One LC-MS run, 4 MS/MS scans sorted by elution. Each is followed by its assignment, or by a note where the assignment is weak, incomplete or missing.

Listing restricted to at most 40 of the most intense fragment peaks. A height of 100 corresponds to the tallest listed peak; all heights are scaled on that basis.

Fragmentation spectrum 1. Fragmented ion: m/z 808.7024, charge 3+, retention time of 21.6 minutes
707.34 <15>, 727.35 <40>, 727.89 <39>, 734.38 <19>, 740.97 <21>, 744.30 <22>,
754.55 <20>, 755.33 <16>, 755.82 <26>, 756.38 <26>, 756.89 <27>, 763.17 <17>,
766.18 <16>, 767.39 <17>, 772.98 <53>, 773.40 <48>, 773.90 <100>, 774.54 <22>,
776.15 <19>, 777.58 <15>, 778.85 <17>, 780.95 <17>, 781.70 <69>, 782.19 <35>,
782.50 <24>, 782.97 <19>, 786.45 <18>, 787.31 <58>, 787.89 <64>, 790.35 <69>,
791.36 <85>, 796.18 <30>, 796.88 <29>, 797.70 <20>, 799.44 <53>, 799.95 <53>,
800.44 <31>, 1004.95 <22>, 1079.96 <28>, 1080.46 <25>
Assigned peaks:
734.38,y6
791.36,y7 +G
756.38,y13^2
1079.96,y20^2
707.34,b7-H2O
Peptide call: HQGVM[+15.9949]VGMGQKDSYVGD[+57.0215]EAQSK
ID confidence: 15%
Other candidates: [+57.0215]-HQGVMVGM[+15.9949]GQKDSYVGDEAQSK, probability 5%; HQGVMVGM[+15.9949]GQKDSYVGD[+57.0215]EAQSK, probability 5%
The doubt is over which residue is modified.

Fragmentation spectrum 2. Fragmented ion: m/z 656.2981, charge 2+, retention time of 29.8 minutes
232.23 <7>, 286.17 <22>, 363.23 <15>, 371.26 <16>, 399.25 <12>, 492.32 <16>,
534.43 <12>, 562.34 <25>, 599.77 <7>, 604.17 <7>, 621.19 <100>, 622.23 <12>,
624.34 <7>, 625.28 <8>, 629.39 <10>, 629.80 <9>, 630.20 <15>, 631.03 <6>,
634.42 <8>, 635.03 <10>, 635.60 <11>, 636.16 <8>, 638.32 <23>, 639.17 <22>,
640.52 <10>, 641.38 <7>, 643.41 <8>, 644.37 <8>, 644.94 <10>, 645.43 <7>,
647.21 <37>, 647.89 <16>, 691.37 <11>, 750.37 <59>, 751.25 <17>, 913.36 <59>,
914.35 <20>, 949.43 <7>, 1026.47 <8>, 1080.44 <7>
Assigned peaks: nothing assigned
Peptide call: unidentified

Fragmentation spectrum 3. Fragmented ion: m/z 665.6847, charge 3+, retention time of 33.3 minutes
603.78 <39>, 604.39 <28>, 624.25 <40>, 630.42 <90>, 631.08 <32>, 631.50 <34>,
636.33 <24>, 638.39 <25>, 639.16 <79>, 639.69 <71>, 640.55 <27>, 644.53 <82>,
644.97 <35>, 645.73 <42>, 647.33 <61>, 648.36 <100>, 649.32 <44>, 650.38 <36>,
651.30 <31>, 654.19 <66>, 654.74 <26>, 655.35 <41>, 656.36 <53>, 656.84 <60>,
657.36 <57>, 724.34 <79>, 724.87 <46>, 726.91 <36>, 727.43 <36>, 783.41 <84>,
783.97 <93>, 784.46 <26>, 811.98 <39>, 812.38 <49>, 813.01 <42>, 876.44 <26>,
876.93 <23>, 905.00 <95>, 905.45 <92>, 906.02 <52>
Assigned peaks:
726.91,y13^2
783.41,y14^2 +L
811.98,y15^2 +G
905.00,y17^2 +GE
656.36,b7
638.39,y6-NH3 or b7-H2O
876.44,y16^2 or b17^2
Peptide call: DAGEGLLAVQITD[+57.0215]PEGKPK
ID confidence: 30%

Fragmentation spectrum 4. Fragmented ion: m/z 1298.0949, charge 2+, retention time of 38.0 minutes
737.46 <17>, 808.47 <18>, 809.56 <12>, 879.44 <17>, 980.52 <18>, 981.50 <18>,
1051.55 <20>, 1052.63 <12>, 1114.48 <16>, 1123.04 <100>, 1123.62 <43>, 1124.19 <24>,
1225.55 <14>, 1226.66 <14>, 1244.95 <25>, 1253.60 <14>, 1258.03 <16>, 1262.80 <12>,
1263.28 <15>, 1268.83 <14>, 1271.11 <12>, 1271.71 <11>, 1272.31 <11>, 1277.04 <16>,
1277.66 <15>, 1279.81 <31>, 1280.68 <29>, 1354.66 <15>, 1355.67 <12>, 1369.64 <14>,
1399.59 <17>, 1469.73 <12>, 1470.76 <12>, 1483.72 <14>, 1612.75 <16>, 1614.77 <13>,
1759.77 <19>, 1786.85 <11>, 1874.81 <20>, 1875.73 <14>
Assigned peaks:
737.46,y7
808.47,y8 +A
1226.66,y12
1355.67,y13 +E
1483.72,y14 +Q
1612.75,y15 +E
1759.77,y16 +F
1874.81,y17 +D
1786.85,b15
809.56,y8 isotope
1875.73,y17 isotope
Peptide call: LC[+57.0215]YVALDFEQEM[+15.9949]ATVASSSSLEK picked at isotope +1
ID confidence: 40%

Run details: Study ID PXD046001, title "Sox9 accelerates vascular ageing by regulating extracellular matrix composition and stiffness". The sample is from Homo sapiens. Peptides were generated by digestion with trypsin. Instrument for these spectra: Orbitrap Fusion Lumos. Fragment tolerance: 0.5 m/z.